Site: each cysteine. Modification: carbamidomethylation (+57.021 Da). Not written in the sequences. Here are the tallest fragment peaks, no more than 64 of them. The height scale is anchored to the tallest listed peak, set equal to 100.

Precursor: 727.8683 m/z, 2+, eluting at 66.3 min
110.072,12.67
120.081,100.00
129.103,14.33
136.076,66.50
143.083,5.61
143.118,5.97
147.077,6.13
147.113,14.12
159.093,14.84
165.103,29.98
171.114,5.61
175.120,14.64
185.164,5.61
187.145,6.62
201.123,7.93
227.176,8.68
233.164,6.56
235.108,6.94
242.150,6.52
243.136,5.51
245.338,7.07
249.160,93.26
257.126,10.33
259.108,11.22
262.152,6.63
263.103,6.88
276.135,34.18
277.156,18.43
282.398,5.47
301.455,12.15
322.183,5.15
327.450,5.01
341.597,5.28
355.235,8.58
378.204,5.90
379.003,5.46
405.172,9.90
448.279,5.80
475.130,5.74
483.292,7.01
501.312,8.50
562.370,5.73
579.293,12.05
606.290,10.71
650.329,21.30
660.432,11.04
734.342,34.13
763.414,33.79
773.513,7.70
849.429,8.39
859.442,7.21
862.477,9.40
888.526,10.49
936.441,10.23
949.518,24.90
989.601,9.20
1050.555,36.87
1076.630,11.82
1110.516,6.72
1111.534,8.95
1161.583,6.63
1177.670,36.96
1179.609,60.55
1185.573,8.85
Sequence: FQETSVLAQFER (99%)
Modified residues: none | Calculated monoisotopic mass: 1453.7201 Da | Matched intensity: 37% | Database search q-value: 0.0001 | Species: Danio rerio | Order taken from the database: F1-Q2, Q9-E11
Labelled peaks: 120.081 [imm F]; 175.120 [y1]; 259.108 [b2-NH3]; 276.135 [b2]; 405.172 [b3]; 579.293 [y4]; 650.329 [y5]; 763.414 [y6]; 862.477 [y7]; 949.518 [y8]; 1050.555 [y9]; 1161.583 [y10-H2O]; 1179.609 [y10]

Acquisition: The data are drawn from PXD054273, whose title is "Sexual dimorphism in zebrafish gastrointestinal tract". The specimen is from Danio rerio. Experimental condition: material: gastrointestinal tract. For digestion, trypsin was used. The measurements used Q Exactive HF as the mass spectrometer and HCD for fragmentation.